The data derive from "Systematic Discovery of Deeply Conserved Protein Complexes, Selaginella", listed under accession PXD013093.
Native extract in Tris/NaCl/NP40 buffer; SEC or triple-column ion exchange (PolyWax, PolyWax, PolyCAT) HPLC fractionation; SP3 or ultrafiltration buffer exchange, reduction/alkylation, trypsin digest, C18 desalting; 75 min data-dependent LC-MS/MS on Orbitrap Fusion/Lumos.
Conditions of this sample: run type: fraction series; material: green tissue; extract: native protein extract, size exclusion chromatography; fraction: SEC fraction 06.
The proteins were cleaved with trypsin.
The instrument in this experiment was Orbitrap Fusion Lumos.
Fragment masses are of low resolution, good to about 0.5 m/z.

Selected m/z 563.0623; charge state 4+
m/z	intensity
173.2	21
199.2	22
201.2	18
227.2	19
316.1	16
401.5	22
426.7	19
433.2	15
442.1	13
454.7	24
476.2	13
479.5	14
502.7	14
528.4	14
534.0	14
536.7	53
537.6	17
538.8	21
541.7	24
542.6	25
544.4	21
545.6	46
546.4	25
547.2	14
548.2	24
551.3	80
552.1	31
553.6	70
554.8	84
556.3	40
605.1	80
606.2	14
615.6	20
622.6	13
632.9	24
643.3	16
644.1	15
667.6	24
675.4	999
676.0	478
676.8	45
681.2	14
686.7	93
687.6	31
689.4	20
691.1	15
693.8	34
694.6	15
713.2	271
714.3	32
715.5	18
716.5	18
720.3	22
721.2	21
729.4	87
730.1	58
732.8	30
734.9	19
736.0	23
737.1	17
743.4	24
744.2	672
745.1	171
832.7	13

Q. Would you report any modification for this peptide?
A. Yes, modified as follows: oxidation on M13.

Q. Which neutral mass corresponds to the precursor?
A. 2248.220 Da, from (m/z − 1.00728) × 4.

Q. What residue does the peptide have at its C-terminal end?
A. Arginine, written R.

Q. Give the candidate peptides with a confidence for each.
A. {"IIGAHFFSPAHVM(+15.99)PLLEVVR": "90%"}

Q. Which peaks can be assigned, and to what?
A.
y10²⁺: 605.1
y18³⁺: 675.4
b13²⁺: 713.2
b19-H2O³⁺: 686.7
a2: 199.2

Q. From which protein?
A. Uncharacterized protein (SELMODRAFT_168461, D8R530), residues 441 to 460 (shared; other genes: 1).